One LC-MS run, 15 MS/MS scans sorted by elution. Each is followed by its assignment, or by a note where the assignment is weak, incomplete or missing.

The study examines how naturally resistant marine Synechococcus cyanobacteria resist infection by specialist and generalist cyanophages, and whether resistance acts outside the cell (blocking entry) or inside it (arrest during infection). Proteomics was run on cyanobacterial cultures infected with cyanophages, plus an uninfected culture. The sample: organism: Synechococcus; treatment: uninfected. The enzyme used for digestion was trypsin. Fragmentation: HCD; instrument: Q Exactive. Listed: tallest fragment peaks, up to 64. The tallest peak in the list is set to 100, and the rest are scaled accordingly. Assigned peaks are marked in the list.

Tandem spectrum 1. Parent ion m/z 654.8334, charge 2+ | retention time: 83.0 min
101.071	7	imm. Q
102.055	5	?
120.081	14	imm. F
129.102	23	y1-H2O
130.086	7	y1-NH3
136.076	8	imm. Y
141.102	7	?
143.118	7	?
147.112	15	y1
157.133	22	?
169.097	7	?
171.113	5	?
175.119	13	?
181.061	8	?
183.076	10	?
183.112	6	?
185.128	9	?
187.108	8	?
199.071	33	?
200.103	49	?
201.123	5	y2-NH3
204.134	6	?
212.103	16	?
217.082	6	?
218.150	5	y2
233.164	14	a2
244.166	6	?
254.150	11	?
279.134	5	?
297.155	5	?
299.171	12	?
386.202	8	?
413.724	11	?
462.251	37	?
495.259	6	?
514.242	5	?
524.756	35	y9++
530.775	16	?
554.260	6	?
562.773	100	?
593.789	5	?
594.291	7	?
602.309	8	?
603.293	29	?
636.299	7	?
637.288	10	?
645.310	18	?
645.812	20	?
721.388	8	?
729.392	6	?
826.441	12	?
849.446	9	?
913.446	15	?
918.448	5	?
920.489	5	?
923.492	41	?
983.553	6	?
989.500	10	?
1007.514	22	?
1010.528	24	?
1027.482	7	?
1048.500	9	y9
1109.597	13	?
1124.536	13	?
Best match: FIPAQNE[Carbamidomethyl]AYAK, probability 35%; or other, probability 65%

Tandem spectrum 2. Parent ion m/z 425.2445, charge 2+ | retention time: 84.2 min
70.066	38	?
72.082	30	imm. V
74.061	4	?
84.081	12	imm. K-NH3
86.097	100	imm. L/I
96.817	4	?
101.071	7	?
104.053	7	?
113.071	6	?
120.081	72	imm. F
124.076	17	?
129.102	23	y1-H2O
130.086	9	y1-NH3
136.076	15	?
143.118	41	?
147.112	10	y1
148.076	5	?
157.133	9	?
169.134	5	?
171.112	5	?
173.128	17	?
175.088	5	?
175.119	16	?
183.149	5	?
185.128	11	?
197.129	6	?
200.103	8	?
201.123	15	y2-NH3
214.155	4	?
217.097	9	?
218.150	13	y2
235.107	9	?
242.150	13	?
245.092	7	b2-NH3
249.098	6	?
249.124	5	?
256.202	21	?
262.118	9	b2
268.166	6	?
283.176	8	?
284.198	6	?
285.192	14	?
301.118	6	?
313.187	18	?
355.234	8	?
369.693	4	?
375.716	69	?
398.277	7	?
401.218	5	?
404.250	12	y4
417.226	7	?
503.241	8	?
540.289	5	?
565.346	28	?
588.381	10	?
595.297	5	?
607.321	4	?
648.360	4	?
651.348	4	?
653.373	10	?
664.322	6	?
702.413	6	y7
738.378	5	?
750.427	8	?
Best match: FNAISVAK, probability 80%; or other, probability 20%

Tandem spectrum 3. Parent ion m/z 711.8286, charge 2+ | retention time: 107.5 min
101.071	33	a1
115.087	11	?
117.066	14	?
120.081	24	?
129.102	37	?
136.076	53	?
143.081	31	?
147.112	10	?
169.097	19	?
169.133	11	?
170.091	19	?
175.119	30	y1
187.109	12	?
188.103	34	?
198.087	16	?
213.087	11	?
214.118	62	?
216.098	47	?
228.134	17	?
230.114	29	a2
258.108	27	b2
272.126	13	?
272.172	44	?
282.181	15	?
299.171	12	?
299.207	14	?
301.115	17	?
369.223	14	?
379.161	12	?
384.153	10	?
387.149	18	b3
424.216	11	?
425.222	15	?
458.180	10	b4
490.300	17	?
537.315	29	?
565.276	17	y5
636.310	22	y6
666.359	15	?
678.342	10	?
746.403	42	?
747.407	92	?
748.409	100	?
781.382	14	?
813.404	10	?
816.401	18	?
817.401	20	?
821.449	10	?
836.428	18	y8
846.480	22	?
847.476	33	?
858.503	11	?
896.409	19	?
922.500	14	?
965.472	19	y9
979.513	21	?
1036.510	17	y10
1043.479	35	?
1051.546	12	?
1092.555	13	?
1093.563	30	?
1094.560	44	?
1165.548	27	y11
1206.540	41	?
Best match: [Carbamidomethyl]-AEEAESLASMTAR, probability 60%; or AE[Carbamidomethyl]EAESLASMTAR, probability 10%; or other, probability 30%
The doubt is over which residue is modified.

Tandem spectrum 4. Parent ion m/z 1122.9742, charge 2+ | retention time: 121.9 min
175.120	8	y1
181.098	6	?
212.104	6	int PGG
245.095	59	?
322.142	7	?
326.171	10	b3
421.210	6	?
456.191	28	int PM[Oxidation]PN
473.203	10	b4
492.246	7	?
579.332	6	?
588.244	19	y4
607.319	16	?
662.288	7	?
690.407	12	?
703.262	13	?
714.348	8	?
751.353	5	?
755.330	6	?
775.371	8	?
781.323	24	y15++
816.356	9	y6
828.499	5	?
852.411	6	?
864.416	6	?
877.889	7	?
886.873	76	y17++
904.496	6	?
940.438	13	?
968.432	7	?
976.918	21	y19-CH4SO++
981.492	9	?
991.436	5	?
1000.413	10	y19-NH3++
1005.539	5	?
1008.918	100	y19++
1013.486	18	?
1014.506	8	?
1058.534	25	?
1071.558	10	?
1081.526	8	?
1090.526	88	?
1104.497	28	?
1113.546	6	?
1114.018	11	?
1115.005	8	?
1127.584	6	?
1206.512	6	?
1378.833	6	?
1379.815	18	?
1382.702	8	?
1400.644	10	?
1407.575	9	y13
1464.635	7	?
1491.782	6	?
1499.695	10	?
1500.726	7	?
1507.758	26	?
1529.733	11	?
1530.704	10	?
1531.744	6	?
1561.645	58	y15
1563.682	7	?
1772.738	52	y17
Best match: DLPM[Oxidation]PNPGGGSSSTDIDYM[Dioxidation]SR, probability 85%; or other, probability 15%

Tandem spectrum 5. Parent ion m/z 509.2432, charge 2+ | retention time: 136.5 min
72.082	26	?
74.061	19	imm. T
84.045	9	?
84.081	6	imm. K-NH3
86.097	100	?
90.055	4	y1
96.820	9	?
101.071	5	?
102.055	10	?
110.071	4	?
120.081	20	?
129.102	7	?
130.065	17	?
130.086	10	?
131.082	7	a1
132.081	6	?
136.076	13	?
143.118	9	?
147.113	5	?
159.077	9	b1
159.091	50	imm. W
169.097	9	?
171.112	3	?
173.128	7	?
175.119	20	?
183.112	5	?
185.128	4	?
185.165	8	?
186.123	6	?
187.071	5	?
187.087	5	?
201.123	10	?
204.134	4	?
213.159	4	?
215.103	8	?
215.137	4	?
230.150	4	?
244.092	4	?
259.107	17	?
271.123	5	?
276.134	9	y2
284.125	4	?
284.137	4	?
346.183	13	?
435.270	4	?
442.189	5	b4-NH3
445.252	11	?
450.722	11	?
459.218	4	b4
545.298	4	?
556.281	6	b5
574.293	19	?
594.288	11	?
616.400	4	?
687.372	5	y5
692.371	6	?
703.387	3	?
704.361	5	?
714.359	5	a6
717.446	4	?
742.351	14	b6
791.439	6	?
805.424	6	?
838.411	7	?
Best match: [Carbamidomethyl]-TGDKPWWA, probability 40%; or TGD[Carbamidomethyl]KPWWA, probability 20%; or TGDK[Carbamidomethyl]PWWA, probability 10%; or other, probability 30%
The doubt is over which residue is modified.

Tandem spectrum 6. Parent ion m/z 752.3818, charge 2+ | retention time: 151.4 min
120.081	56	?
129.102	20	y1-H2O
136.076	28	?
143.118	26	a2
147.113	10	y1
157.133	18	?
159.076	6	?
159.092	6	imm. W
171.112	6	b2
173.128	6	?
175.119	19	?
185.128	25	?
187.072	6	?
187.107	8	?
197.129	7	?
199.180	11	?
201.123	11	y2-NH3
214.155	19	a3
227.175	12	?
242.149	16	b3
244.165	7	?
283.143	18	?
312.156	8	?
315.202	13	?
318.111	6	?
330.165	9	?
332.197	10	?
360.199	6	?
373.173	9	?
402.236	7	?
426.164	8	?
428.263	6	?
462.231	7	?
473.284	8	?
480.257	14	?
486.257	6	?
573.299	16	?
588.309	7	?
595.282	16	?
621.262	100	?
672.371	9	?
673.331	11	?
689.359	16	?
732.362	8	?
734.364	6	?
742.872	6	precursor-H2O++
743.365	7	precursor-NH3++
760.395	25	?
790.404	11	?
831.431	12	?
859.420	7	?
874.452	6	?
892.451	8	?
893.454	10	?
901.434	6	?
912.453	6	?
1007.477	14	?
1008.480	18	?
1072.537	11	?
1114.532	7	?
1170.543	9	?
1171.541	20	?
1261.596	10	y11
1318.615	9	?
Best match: VAAC[Carbamidomethyl]ALGDINWNAK as its M+1 isotope, probability 45%; or other, probability 55%

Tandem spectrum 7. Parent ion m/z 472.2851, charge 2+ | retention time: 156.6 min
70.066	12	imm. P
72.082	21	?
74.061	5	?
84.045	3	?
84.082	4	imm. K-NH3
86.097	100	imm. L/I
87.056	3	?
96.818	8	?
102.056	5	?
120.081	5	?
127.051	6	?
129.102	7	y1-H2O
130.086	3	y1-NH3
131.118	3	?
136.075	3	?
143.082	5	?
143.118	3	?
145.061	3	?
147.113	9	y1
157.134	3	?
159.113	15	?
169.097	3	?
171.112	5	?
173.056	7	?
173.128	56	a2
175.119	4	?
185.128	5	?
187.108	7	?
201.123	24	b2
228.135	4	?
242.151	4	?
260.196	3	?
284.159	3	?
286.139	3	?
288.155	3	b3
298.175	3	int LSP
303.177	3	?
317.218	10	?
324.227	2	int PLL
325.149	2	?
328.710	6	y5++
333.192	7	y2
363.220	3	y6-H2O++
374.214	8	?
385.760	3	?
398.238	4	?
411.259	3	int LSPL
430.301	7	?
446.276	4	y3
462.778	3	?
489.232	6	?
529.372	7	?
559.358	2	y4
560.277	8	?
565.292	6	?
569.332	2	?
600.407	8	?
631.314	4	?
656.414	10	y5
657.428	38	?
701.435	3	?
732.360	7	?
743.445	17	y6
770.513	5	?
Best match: SLSPLLWK, probability 99%

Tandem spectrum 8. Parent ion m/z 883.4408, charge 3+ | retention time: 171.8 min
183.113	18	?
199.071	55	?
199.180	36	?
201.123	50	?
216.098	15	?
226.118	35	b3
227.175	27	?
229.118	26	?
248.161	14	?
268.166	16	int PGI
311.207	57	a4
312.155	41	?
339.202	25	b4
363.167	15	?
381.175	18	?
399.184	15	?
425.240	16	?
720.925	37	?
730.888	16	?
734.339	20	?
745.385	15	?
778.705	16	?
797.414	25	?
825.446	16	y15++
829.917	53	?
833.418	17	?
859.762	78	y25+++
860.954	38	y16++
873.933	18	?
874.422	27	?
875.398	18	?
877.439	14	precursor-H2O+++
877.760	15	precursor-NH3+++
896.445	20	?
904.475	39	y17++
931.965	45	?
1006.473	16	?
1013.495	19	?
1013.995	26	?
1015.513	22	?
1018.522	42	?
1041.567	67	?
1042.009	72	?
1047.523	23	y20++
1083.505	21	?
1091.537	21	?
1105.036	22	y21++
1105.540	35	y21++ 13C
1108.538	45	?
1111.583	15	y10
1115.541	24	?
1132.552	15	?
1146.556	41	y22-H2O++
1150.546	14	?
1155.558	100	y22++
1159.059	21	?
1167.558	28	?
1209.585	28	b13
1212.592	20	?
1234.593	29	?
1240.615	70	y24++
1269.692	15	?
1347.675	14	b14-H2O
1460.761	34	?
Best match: APGITS[Formyl]GNDSAPLRGDAYVTFGLGQR, probability 40%; or other, probability 60%

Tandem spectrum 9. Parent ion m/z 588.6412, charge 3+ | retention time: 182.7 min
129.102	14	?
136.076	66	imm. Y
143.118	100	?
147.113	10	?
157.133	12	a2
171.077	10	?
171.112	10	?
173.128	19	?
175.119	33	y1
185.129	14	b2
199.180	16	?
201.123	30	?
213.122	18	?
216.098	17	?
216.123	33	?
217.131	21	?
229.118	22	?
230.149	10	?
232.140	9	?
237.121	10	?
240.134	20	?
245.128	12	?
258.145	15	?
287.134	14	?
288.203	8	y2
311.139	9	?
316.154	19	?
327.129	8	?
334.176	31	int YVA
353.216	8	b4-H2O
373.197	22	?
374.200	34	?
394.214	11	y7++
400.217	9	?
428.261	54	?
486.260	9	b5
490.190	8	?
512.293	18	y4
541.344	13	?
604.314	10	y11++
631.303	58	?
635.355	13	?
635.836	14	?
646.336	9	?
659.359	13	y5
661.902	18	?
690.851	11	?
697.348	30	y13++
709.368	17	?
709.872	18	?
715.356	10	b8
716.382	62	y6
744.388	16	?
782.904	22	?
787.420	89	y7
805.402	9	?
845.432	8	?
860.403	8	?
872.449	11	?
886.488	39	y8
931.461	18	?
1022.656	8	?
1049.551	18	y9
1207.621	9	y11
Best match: ALSVDAGTYVAGFSHLR, probability 75%; or other, probability 25%

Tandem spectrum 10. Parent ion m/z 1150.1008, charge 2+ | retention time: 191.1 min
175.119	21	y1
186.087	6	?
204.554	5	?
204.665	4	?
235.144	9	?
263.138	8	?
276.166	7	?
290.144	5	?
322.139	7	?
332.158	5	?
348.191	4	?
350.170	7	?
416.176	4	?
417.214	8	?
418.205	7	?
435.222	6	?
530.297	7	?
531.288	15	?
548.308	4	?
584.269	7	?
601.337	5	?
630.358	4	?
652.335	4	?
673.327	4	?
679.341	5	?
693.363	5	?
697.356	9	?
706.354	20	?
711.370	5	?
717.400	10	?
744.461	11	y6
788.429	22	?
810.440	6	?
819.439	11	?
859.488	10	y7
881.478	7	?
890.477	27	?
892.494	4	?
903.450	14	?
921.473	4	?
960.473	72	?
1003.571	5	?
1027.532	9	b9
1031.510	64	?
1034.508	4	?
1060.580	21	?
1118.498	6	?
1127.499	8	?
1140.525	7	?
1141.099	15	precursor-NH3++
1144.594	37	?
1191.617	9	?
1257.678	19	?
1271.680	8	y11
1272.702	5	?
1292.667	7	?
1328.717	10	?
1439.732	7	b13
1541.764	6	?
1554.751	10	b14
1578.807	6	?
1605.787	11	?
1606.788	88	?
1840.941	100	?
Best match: RFQPVNVGEPSIDDTIEILR as its M+1 isotope, probability 60%; or other, probability 40%

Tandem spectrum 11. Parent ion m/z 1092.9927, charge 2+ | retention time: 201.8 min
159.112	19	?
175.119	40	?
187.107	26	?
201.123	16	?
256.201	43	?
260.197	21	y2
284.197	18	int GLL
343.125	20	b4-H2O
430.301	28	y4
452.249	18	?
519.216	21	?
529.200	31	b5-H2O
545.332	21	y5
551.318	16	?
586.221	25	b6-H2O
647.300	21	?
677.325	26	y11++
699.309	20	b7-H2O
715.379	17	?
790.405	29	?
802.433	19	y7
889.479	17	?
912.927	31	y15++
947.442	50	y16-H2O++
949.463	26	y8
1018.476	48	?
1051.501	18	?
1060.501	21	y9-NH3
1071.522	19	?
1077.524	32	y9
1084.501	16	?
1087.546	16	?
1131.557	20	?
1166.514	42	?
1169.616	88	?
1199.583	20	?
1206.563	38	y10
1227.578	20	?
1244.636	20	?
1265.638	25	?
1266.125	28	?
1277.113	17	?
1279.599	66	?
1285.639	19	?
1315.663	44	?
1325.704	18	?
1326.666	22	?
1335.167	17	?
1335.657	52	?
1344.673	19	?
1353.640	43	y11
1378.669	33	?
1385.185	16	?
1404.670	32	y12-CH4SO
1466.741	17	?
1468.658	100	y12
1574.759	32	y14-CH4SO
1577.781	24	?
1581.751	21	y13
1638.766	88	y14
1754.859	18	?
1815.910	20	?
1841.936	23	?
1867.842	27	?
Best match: N[Deamidated]GTSWGIDFEQM[Oxidation]EQDGLLK, probability 98%

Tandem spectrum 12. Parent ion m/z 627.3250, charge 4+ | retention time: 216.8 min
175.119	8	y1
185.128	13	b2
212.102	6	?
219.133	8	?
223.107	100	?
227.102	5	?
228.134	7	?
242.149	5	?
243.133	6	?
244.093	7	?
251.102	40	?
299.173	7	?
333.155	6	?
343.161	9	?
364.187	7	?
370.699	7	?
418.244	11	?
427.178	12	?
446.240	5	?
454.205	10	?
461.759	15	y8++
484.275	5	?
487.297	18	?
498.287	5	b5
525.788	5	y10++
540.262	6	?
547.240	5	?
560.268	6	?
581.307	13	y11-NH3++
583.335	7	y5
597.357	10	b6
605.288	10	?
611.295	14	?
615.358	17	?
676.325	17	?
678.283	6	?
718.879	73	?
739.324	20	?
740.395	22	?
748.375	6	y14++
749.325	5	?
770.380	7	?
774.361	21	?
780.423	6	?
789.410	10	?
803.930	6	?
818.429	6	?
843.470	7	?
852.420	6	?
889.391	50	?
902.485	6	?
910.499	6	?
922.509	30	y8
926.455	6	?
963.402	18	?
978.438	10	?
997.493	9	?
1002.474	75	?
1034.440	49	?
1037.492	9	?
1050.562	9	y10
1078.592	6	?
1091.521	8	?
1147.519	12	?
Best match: ALLEAVINDADAMQGAPELSIAHR as its M+1 isotope, probability 90%

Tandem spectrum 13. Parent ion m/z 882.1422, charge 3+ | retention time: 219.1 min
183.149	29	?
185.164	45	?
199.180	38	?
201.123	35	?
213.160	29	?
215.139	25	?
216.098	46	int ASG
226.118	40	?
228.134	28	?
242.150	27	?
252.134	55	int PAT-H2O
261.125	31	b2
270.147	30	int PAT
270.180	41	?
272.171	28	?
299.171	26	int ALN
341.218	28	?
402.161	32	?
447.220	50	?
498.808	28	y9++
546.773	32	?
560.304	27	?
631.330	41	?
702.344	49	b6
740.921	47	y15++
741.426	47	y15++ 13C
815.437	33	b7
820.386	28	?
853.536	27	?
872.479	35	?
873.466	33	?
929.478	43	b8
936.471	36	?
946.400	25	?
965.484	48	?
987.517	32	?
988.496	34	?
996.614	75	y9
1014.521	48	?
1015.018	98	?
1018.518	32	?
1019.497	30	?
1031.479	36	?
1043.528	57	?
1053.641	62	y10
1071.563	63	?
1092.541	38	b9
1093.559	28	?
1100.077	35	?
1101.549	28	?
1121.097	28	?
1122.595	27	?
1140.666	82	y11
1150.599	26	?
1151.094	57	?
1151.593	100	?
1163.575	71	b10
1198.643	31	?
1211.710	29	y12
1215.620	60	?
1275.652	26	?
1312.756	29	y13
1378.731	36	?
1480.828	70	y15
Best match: M[Oxidation]LELQALNYAPATASGPLLQDVALK as its M+1 isotope, probability 90%

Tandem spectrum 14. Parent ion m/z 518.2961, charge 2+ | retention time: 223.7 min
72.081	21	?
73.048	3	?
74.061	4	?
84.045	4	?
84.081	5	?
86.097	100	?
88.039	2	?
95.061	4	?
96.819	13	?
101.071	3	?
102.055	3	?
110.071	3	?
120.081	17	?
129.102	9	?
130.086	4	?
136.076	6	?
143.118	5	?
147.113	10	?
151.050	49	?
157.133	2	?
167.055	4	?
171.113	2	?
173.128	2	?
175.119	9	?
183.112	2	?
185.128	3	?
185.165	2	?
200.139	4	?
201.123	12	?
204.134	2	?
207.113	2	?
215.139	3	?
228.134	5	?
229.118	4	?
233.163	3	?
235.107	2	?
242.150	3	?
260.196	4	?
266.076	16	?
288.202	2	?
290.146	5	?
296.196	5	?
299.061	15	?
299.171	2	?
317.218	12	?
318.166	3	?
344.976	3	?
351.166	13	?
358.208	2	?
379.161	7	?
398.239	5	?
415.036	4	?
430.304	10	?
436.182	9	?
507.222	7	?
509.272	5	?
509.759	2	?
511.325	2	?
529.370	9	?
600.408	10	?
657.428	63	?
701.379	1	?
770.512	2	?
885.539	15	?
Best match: unknown

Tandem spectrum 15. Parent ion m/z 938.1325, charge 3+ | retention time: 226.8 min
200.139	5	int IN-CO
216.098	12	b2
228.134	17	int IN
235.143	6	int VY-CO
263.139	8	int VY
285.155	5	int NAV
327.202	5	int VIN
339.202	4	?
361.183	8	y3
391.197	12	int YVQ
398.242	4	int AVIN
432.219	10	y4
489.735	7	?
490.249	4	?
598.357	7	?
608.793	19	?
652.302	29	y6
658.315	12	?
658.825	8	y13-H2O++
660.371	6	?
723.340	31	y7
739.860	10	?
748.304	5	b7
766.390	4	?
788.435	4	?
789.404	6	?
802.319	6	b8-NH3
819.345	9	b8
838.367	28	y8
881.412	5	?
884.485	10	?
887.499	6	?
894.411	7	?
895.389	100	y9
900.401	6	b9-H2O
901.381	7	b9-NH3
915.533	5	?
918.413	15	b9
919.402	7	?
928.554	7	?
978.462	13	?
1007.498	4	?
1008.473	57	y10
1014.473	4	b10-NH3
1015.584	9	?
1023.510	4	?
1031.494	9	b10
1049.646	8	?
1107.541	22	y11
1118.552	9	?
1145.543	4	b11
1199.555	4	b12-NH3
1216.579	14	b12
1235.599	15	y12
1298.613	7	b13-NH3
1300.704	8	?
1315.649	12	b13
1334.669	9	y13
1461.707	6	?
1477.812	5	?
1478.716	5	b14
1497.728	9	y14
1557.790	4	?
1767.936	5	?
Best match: NTESSTQAVINAVYVQVLGN[Deamidated]AGYAGER, probability 99%